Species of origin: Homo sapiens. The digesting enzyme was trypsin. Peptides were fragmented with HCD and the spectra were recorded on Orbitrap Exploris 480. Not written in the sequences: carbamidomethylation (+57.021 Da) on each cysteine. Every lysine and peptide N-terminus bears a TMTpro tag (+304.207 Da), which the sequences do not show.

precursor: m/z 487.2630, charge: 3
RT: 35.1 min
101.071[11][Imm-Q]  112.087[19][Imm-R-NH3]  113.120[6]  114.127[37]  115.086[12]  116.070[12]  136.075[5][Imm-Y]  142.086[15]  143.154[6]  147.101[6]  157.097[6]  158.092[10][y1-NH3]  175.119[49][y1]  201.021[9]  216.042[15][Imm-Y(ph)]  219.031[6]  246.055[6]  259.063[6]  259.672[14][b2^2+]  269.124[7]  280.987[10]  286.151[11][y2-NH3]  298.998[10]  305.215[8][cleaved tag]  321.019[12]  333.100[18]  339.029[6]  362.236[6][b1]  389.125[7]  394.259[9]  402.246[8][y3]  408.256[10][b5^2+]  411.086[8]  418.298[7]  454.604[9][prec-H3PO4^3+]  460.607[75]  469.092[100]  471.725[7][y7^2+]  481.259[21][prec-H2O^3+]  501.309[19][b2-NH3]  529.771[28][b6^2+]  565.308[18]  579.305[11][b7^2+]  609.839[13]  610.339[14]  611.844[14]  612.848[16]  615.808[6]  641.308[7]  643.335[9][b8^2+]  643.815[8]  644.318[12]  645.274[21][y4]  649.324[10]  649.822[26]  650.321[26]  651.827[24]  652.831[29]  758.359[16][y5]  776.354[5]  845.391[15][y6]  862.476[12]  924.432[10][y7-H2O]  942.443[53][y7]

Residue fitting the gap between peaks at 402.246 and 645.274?
A residue mass of 243.030, that of tyrosine (Y) with phosphorylation, matches the observed gap of 243.028.

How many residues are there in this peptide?
9 residues in total.

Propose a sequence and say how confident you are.
GRPSLY[Phospho]VQR [99%]

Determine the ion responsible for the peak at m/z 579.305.
The identity of the m/z 579.305 peak is b7^2+: the first 7 residues (GRPSLYV), charge 2+.